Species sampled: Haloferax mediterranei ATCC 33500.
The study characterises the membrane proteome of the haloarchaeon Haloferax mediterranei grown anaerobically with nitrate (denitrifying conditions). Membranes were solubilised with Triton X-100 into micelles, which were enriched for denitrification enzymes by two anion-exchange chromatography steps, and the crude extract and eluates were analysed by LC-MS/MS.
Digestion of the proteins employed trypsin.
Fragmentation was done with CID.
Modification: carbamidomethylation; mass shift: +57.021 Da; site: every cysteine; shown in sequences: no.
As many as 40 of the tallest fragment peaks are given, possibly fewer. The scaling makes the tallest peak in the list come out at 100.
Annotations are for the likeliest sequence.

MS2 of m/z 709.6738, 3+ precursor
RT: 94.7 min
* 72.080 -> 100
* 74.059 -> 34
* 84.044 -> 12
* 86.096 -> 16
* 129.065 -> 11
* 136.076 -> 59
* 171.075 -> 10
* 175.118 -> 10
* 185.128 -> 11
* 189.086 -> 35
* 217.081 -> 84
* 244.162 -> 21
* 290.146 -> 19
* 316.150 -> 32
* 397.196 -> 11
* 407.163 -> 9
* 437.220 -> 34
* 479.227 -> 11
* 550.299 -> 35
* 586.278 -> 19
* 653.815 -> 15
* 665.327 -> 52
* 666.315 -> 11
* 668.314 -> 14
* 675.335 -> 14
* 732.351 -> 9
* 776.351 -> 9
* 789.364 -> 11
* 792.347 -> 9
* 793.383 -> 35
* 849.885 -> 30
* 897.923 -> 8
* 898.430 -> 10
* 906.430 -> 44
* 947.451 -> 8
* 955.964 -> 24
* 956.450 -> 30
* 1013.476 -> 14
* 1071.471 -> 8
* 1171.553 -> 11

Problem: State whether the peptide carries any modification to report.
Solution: None.

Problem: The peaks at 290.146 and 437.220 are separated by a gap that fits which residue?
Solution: The observed gap, 147.074, agrees with the residue mass of phenylalanine (F), 147.068.

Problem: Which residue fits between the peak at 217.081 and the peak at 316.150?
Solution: With a residue mass of 99.068, valine (V) matches the gap of 99.069.

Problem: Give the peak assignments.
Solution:
- y1 +R, 175.118
- y2 +D, 290.146
- y3 +F, 437.220
- y4 +I, 550.299
- y5 +D, 665.327
- y6 +Q, 793.383
- y6^2, 397.196
- y7 +Y, 956.450
- y8 +D, 1071.471
- y13^2, 849.885
- y14^2 +L, 906.430
- y15^2 +V, 955.964
- y16^2 +D, 1013.476
- b2 +TD, 217.081
- b3 +V, 316.150
- b10, 1171.553
- b10^2, 586.278
- b13^2 +YQD, 789.364
- y6-NH3, 776.351
- y14-NH3^2, 897.923
- y15-NH3^2, 947.451
- a1, 74.059
- a2, 189.086
- V immonium, 72.080
- Q-NH3 immonium, 84.044
- L/I immonium, 86.096
- Y immonium, 136.076
- y14-NH3^2+i, 898.430

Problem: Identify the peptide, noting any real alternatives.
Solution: TDVLDRIDQDYQDIFDR [confident]

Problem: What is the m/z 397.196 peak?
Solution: Peak m/z 397.196 -> y6^2: the last 6 residues (QDIFDR), charge 2+.

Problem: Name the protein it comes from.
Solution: Adhesin (znuA, I3R775), residues 204 to 220.

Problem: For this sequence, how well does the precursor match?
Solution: A theoretical m/z of 709.6712 puts the error at +3.7 ppm.